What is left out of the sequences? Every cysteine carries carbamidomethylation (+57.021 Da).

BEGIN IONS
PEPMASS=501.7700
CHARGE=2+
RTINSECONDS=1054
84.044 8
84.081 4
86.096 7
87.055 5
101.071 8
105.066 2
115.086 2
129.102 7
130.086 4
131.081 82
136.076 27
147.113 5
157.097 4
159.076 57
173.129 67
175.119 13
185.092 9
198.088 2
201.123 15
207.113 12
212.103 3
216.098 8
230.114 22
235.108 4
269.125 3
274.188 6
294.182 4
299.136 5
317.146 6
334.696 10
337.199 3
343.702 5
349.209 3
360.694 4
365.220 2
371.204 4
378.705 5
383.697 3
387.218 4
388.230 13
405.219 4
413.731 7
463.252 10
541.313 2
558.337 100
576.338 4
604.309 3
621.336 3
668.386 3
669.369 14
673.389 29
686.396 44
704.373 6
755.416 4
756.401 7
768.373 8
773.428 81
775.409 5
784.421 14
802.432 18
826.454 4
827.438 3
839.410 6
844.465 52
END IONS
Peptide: SAASQGLNVR (99%)
Modifications: none | Precursor mass error: +0.0 ppm | Cleavages seen: 7 of 9 | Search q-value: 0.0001 | Protein: Holo-[acyl-carrier-protein] synthase (KIW84_011415, A0A9D5GUN0) | Stretches of unproven order: S1-A2, G6-L7
What each peak is: 175.119: y1 | 274.188: y2 | 388.230: y3 | 558.337: y5 | 686.396: y6 | 343.702: y6++ | 773.428: y7 | 387.218: y7++ | 844.465: y8 | 159.076: b2 | 230.114: b3 | 317.146: b4 | 371.204: y3-NH3 | 541.313: y5-NH3 | 669.369: y6-NH3 | 755.416: y7-H2O | 756.401: y7-NH3 | 378.705: y7-NH3++ | 826.454: y8-H2O | 827.438: y8-NH3 | 413.731: y8-H2O++ | 212.103: b3-H2O | 299.136: b4-H2O | 131.081: a2 | 198.088: internal-SQ-H2O | 216.098: internal-SQ | 84.044: imm. Q-NH3 | 86.096: imm. L/I | 87.055: imm. N | 101.071: imm. Q
Likely interfering peptide: YAM[Oxidation]QQAFK, charge 2, m/z 501.74; its peaks: 147.113: y1 | 235.108: b2 | 294.182: y2 | 365.220: y3 | 621.336: y5 | 768.373: y6 | 839.410: y7

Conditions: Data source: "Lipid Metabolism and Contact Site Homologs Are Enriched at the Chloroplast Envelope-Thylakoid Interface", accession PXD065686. The sample originates from Lathyrus oleraceus. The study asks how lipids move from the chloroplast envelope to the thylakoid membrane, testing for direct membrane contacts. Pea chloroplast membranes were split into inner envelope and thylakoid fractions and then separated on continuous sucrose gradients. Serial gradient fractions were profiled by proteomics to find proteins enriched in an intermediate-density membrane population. The proteins underwent trypsin digestion. Spectrometer: Orbitrap Eclipse.